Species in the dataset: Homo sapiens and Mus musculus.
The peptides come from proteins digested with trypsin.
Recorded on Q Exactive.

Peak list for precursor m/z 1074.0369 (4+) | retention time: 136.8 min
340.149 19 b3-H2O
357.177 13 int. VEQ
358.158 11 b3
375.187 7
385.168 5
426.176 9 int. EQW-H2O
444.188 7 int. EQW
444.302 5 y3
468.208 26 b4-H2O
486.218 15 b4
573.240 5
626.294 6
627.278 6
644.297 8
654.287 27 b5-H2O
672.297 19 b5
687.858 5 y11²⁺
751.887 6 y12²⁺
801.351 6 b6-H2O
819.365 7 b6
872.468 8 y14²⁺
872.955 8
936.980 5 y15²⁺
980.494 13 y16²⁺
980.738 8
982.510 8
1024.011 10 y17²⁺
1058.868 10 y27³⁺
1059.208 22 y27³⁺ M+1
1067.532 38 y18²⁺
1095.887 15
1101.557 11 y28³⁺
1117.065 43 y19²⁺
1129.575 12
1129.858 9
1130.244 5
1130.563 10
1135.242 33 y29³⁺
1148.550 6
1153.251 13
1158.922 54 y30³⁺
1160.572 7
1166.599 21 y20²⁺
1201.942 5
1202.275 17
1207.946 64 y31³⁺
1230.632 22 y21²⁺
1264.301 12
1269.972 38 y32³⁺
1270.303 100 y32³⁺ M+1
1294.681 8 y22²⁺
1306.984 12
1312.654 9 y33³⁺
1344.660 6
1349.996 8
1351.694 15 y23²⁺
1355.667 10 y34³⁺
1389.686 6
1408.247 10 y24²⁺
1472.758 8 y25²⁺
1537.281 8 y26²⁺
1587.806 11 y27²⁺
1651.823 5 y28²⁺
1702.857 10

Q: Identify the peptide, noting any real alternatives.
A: EVEQWFATQTEELNKQVVSSSEQLQSC[Carbamidomethyl]QAEIIELRR (0.99)

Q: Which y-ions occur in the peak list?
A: y3, y11, y12, y14, y15, y16, y17, y18, y19, y20, y21, y22, y23, y24, y25, y26, y27, y28, y29, y30, y31, y32, y33 and y34.

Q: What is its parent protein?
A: Keratin, type I cuticular Ha4 (KRT34, O76011, Homo sapiens), residues 242 to 277.